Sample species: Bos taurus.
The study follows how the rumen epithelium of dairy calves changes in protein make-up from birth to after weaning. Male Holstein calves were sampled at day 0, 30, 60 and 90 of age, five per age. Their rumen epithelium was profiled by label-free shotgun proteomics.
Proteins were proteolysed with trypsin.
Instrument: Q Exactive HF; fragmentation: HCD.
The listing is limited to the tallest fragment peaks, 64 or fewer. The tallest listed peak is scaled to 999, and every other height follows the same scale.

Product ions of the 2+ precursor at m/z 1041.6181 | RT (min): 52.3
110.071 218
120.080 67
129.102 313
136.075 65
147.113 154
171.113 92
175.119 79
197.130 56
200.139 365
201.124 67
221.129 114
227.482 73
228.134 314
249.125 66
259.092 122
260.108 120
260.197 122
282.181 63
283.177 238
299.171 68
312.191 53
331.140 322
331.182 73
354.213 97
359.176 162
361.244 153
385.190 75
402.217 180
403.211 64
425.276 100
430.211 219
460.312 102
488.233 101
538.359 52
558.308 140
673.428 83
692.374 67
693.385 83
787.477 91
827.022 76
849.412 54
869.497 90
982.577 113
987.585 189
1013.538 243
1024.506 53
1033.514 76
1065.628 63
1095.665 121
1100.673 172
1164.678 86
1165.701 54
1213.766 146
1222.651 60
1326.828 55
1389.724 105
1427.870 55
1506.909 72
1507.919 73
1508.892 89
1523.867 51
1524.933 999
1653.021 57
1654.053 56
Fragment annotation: 147.113 = y1 +K; 260.197 = y2 +I; 361.244 = y3 +T; 460.312 = y4 +V; 673.428 = y7 +GGV; 787.477 = y8 +N; 987.585 = y10 +SL; 1100.673 = y11 +I; 1213.766 = y12 +I; 1326.828 = y13 +L; 1427.870 = y14 +T; 1524.933 = y15 +P; 1653.021 = y16 +K; 827.022 = y16++; 171.113 = b2 +VA; 228.134 = b3 +G; 359.176 = b4 +M; 430.211 = b5 +A; 558.308 = b6 +K; 869.497 = b9 +PTL; 982.577 = b10 +I; 1095.665 = b11 +I; 1523.867 = b16; 129.102 = y1-H2O; 1506.909 = y15-H2O; 1507.919 = y15-NH3; 1164.678 = b12-H2O; 200.139 = a3; 331.182 = a4; 402.217 = a5; 201.124 = internal-IS; 260.108 = internal-AGM; 312.191 = internal-PTL; 425.276 = internal-PTLI; 538.359 = internal-PTLII
Top candidate: VAGMAKPTLIISLNGGVVTIK
Confidence in the match: near certain
PTMs: none
Monoisotopic mass: 2081.2282 Da
Cleavages seen: 17 of 20
Protein match: Fatty acid-binding protein, adipocyte (FABP4, P48035)
Protein positions: 33-53
Observed mass: 2081.222 Da